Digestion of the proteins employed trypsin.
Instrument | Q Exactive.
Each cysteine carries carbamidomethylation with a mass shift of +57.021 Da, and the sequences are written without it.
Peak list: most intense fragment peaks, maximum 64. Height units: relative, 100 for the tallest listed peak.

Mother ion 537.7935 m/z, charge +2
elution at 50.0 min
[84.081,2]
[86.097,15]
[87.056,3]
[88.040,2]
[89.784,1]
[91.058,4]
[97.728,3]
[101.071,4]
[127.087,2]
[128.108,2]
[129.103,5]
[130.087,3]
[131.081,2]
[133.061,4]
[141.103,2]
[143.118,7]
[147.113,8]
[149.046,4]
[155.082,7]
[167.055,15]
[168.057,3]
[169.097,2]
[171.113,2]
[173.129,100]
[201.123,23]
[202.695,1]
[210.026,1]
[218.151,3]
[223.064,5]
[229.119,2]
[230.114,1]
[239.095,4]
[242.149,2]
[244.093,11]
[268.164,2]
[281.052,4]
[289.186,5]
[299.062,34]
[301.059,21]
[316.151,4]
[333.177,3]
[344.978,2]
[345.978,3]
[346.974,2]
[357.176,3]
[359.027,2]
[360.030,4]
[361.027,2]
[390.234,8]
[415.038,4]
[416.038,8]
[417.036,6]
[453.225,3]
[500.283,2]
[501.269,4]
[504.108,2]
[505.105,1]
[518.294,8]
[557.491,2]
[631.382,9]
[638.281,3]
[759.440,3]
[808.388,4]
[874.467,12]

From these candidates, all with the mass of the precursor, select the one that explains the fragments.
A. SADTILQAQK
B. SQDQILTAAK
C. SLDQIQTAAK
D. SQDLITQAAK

The answer is C. b and y ion matches: 1 for A, 4 for B, 10 for C and 5 for D.

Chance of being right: 0.99
Labelled peaks: 84.081 is K-NH3 immonium; 86.097 is L/I immonium; 88.040 is D immonium; 101.071 is Q immonium; 129.103 is y1-H2O; 130.087 is y1-NH3; 147.113 is y1; 173.129 is a2; 201.123 is b2; 218.151 is y2; 229.119 is int. LD; 230.114 is int. QT; 242.149 is int. QI; 244.093 is int. DQ; 289.186 is y3; 316.151 is b3; 357.176 is int. LDQ; 390.234 is y4; 500.283 is y5-H2O; 501.269 is y5-NH3; 518.294 is y5; 631.382 is y6; 759.440 is y7; 874.467 is y8